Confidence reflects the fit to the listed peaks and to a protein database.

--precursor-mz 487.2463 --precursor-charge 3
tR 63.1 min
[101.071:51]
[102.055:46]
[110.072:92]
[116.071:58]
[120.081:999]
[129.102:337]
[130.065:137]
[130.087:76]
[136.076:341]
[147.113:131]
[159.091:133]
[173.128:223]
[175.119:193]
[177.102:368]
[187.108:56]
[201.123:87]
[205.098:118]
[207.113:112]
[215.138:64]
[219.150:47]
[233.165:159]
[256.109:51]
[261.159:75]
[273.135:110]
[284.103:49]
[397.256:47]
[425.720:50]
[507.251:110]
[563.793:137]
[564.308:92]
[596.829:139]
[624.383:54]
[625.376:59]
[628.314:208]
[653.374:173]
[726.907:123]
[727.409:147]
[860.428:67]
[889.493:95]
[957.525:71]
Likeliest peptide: GFELYWEGFRR (strong)
Modifications: none
Chemical formula: C70H94N18O17
Calculated mass: 1458.7044 Da
Precursor mass error: +8.6 ppm
Share of listed intensity explained: 48%
Bonds covered: 5 of 10
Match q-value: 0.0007
Measured neutral mass: 1458.717 Da
Explained peaks:
[101.071:51] (n/a)
[102.055:46] (E immonium)
[110.072:92] (n/a)
[116.071:58] (n/a)
[120.081:999] (F immonium)
[129.102:337] (n/a)
[130.065:137] (n/a)
[130.087:76] (n/a)
[136.076:341] (Y immonium)
[147.113:131] (n/a)
[159.091:133] (W immonium)
[173.128:223] (n/a)
[175.119:193] (y(1))
[177.102:368] (a(2))
[187.108:56] (n/a)
[201.123:87] (n/a)
[205.098:118] (b(2))
[207.113:112] (n/a)
[215.138:64] (n/a)
[219.150:47] (n/a)
[233.165:159] (n/a)
[256.109:51] (n/a)
[261.159:75] (n/a)
[273.135:110] (n/a)
[284.103:49] (n/a)
[397.256:47] (n/a)
[425.720:50] (y(6)^2+)
[507.251:110] (y(7)^2+)
[563.793:137] (y(8)^2+)
[564.308:92] (n/a)
[596.829:139] (n/a)
[624.383:54] (n/a)
[625.376:59] (n/a)
[628.314:208] (y(9)^2+)
[653.374:173] (n/a)
[726.907:123] (n/a)
[727.409:147] (n/a)
[860.428:67] (n/a)
[889.493:95] (n/a)
[957.525:71] (n/a)

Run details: Sampled organism(s): Maribacter sp. MAR_2009_72. Recorded for this sample: strain: MAR_2009_72 (DSM 29384); material: cells; medium: HaHa_100V with 0.3 g/L casamino acids; treatment: galactose; dose: 2 g/L; time: harvest at OD600 0.25. The peptides come from proteins digested with trypsin. Fragmentation by HCD; spectra measured on Q Exactive HF.